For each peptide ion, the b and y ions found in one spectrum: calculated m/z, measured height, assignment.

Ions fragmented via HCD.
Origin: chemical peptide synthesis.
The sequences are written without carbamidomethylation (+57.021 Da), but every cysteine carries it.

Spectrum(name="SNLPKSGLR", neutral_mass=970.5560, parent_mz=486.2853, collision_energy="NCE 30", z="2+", data=[(657.404,100,"y6"),(202.082,74,"b2"),(329.206,26,"y6++"),(385.748,13,"y7++"),(432.257,10,"y4"),(770.488,8,"y7"),(315.166,8,"b3"),(560.352,7,"y5"),(175.119,4,"y1"),(442.769,3,"y8++"),(345.224,3,"y3"),(280.679,1,"y5++"),(412.219,1,"b4"),(797.452,1,"b8")])

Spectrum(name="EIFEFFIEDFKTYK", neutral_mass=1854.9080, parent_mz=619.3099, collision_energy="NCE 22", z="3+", data=[(669.342,100,"y10++"),(807.398,99,"y12++"),(733.864,67,"y11++"),(595.808,47,"y9++"),(522.274,16,"y8++"),(243.134,10,"b2"),(465.732,6,"y7++"),(930.457,5,"y7"),(1043.541,2,"y8"),(801.414,2,"y6"),(343.697,2,"y5++"),(401.211,2,"y6++"),(863.940,2,"y13++"),(686.387,1,"y5"),(411.224,1,"y3"),(390.202,1,"b3"),(813.382,1,"b6"),(519.245,1,"b4"),(1190.609,1,"y9"),(666.313,1,"b5"),(147.113,1,"y1"),(1337.678,1,"y10"),(310.176,1,"y2")])

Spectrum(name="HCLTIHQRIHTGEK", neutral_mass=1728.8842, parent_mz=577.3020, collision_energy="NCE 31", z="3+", data=[(796.920,100,"y13++"),(716.905,55,"y12++"),(298.097,35,"b2"),(792.397,26,"b13++"),(434.225,20,"y4"),(147.113,20,"y1"),(660.363,14,"y11++"),(648.841,13,"b10++"),(333.177,12,"y3"),(553.297,12,"y9++"),(523.769,8,"b8++"),(580.311,8,"b9++"),(625.313,6,"b5"),(727.875,6,"b12++"),(968.527,6,"y8"),(840.469,5,"y7"),(411.181,5,"b3"),(609.839,5,"y10++"),(276.155,4,"y2"),(1105.586,4,"y9"),(1159.615,4,"b9"),(762.372,3,"b6"),(684.367,3,"y6"),(484.767,2,"y8++"),(699.365,2,"b11++"),(512.229,2,"b4")])

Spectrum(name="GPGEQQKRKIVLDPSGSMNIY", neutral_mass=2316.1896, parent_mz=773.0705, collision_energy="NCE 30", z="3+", data=[(1012.023,100,"b19++"),(889.481,47,"b17++"),(725.412,41,"b13++"),(955.002,37,"b18++"),(182.081,23,"y1"),(845.965,17,"b16++"),(1449.817,15,"b13"),(295.165,14,"y2"),(817.455,12,"b15++"),(1068.565,11,"b20++"),(667.899,7,"b12++"),(611.357,4,"b11++"),(155.081,3,"b2"),(561.823,3,"b10++"),(341.146,2,"b4"),(597.263,2,"b6"),(1221.706,2,"b11"),(212.103,2,"b3"),(1009.554,2,"b9"),(505.281,2,"b9++")])

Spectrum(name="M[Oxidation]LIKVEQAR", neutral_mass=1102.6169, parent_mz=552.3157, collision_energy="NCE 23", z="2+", data=[(730.417,100,"b6"),(730.421,100,"y6"),(374.211,78,"b3"),(374.215,78,"y3"),(602.326,60,"y5"),(843.505,50,"y7"),(503.257,30,"y4"),(175.119,29,"y1"),(261.127,28,"b2"),(422.256,16,"y7++"),(365.712,11,"b6++"),(365.714,11,"y6++"),(502.306,8,"b4"),(601.374,8,"b5")])

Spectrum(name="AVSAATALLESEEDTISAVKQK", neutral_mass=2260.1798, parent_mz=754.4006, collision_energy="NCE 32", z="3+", data=[(171.113,100,"b2"),(660.404,77,"y6"),(403.266,69,"y3"),(1463.722,63,"y13"),(788.907,63,"y14++"),(931.491,60,"y17++"),(1046.044,50,"y20++"),(845.449,50,"y15++"),(147.113,48,"y1"),(1334.680,47,"y12"),(258.145,47,"b3"),(967.010,40,"y18++"),(732.365,37,"y13++"),(1118.605,37,"y10"),(880.967,32,"y16++"),(1576.807,30,"y14"),(329.182,29,"b4"),(773.488,29,"y7"),(502.335,27,"y4"),(275.171,27,"y2"),(874.536,25,"y8"),(667.844,22,"y12++")])

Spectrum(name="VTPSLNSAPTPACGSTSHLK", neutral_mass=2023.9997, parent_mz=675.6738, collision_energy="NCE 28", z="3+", data=[(529.258,100,"y10++"),(912.949,67,"y18++"),(1057.510,42,"y10"),(889.420,36,"y8"),(729.389,32,"y7"),(628.309,31,"y12++"),(201.123,26,"b2"),(1255.610,24,"y12"),(445.213,15,"y8++"),(960.457,14,"y9"),(663.827,11,"y13++"),(764.365,10,"y15++"),(820.907,9,"y16++"),(864.423,7,"y17++"),(672.367,7,"y6"),(707.343,5,"y14++"),(585.336,4,"y5"),(260.197,4,"y2"),(147.113,4,"y1"),(770.404,4,"b8"),(1158.557,4,"y11"),(298.176,3,"b3"),(365.198,3,"y7++"),(484.288,3,"y4"),(1326.647,3,"y13"),(579.782,3,"y11++"),(699.367,3,"b7"),(385.208,3,"b4"),(336.687,2,"y6++"),(963.473,1,"y19++"),(397.256,1,"y3"),(968.505,1,"b10"),(1413.679,1,"y14"),(498.292,1,"b5")])

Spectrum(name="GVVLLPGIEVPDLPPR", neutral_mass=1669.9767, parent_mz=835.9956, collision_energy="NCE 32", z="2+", data=[(1189.658,100,"y11"),(256.166,43,"b3"),(369.250,26,"b4"),(482.309,26,"y4"),(694.388,13,"y6"),(595.332,8,"y11++"),(793.457,8,"y7"),(922.499,7,"y8"),(1302.742,6,"y12"),(1302.767,6,"b13"),(1092.605,6,"y10"),(157.097,3,"b2"),(1035.583,2,"y9"),(1415.826,2,"y13"),(651.874,2,"y12++"),(175.119,1,"y1"),(636.408,1,"b7"),(749.492,1,"b8"),(272.172,1,"y2"),(597.336,1,"y5"),(977.603,1,"b10")])

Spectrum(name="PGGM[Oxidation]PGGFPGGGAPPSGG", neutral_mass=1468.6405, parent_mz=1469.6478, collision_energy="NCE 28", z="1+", data=[(753.353,100,"y10"),(1056.457,89,"b13"),(414.198,82,"y5"),(1111.517,46,"y14"),(717.302,39,"b8"),(359.138,14,"b4"),(985.420,8,"b12"),(900.421,7,"y11"),(1337.594,7,"b16"),(871.377,7,"b10"),(957.442,6,"y12"),(928.398,5,"b11"),(456.191,5,"b5")])